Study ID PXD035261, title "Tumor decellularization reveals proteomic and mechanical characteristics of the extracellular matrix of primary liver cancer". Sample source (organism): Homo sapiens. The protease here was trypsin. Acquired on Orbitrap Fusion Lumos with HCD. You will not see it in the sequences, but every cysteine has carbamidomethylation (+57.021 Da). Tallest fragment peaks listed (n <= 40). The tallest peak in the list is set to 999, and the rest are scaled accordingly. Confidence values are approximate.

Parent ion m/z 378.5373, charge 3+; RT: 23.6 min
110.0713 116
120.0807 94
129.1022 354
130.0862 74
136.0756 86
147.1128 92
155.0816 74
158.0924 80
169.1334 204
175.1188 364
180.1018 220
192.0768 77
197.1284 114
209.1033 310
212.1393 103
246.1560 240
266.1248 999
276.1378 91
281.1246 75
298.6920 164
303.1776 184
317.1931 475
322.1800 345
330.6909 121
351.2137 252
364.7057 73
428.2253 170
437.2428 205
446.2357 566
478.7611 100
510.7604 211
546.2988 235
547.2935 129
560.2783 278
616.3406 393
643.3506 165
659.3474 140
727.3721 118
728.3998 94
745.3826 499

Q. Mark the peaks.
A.
y4 446.2357
y7 745.3826
y3 317.1931
y6 616.3406
y1 175.1188
y2 246.1560
y9++ 510.7604
y8++ 437.2428
y4-H2O 428.2253
y7-H2O 727.3721
b2-CH4SO 197.1284
y9-CH4SO++ 478.7611
y1-NH3 158.0924

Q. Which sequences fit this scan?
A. LM(+15.99)KEGLEAAR
Confidence: high, 99%
Other contenders: none

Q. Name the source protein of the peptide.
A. Betaine--homocysteine S-methyltransferase 1 (BHMT, Q93088), residues 230 to 239.

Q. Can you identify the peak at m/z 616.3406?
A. The signal at m/z 616.3406 corresponds to y6, namely the last 6 residues (GLEAAR), charge 1+.

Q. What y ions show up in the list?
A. y1, y2, y3, y4, y6, y7, y8 and y9.

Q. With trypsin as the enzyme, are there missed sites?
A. Cleavage did not occur after K3; the total is 1.